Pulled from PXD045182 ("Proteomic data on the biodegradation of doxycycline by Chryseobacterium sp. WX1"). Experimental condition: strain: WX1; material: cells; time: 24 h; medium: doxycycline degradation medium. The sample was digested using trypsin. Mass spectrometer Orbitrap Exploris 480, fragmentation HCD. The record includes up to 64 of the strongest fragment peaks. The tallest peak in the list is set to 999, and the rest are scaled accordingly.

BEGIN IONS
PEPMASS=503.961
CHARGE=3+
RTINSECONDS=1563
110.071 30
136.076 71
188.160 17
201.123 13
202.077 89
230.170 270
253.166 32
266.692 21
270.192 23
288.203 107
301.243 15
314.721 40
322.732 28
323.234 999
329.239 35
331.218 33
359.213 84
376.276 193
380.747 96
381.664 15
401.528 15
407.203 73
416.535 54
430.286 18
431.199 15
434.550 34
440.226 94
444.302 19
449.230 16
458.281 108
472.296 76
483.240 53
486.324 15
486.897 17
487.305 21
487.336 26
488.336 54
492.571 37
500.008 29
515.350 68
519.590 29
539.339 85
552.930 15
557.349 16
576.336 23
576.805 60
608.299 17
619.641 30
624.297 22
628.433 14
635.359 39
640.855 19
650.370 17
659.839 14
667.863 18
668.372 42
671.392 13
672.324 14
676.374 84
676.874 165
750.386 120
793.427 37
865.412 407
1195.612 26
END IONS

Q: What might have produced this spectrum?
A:
1. (+229.16)-ELYDDIRK(+229.16) (prob. 0.99)

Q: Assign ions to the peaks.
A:
mz,ion
136.076,imm Y
230.170,intact tag
266.692,y2^2
270.192,int IR
314.721,y3-NH3^2
323.234,y3^2
331.218,a1
359.213,b1
376.276,y1
380.747,y4^2
444.302,a2
472.296,b2
515.350,y2-NH3
576.336,y7^2
628.433,y3-NH3
635.359,b3
750.386,b4
865.412,b5

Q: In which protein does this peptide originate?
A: Aromatic amino acid lyase (EU348_12955, A0A411DNT8, Chryseobacterium indologenes), residues 475 to 482.

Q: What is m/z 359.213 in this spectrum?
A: The ion b1 gives the peak at m/z 359.213; it corresponds to the first residue (E), charge 1+.